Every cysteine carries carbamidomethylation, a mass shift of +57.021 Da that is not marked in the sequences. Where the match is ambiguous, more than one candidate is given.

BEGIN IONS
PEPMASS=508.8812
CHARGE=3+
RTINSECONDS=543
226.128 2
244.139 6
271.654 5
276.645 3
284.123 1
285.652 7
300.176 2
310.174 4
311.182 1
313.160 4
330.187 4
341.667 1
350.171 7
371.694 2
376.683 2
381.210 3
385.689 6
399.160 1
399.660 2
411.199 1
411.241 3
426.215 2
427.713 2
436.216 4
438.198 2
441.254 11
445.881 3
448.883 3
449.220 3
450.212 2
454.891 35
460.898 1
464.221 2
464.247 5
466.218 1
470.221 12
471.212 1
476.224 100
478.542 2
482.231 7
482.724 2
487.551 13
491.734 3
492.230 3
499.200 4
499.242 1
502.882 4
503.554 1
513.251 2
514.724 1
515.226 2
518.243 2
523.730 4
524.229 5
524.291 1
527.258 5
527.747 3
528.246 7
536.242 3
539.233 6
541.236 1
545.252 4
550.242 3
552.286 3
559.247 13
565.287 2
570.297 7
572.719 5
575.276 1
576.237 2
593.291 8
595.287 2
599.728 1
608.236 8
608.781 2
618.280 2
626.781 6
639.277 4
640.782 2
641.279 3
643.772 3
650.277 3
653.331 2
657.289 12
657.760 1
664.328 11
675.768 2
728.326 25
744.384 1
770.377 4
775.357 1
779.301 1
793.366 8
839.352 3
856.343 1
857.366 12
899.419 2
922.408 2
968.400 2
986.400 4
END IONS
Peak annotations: 310.17 y2, 381.21 y3, 528.25 y4, 657.29 y5, 728.33 y6, 857.37 y7, 986.40 y8, 244.14 b2, 539.23 b4, 399.16 b6 2+, 499.20 b8 2+, 572.72 b9 2+, 608.24 b10 2+, 464.25 y4-CH4SO, 593.29 y5-CH4SO, 639.28 y5-H2O, 664.33 y6-CH4SO, 793.37 y7-CH4SO, 839.35 y7-H2O, 922.41 y8-CH4SO, 968.40 y8-H2O, 675.77 y11-H2O 2+, 226.13 b2-H2O, 313.16 b3-H3PO4, 441.25 b4-H3PO4, 570.30 b5-H3PO4, 285.65 b5-H3PO4 2+, 779.30 b6-H2O, 350.17 b6-H3PO4 2+, 770.38 b7-H3PO4, 385.69 b7-H3PO4 2+, 899.42 b8-H3PO4, 450.21 b8-H3PO4 2+, 523.73 b9-H3PO4 2+, 559.25 b10-H3PO4 2+, 599.73 b10-NH3 2+, 640.78 b11-H3PO4 2+, 476.22 precursor-H3PO4 3+, 487.55 precursor-CH4SO 3+, 502.88 precursor-H2O 3+, 524.23 b9-H3PO4 2+ isotope, 641.28 b11-H3PO4 2+ isotope
Top hit: RSS(+79.97)KEEAEM(+15.99)AYK (confidence 55%); else RS(+79.97)SKEEAEM(+15.99)AYK (confidence 40%)
Too few site-determining ions to place the modification firmly.
Source protein: Polymeric immunoglobulin receptor (PIGR, P01833); Position in protein: 733-744; Organism: Homo sapiens

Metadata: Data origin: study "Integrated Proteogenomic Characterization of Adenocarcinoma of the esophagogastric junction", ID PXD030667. Sample species: Homo sapiens. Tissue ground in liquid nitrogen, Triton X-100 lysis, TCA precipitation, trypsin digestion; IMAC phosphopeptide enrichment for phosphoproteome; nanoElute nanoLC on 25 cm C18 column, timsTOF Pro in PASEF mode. Enzymatic digestion was performed using trypsin.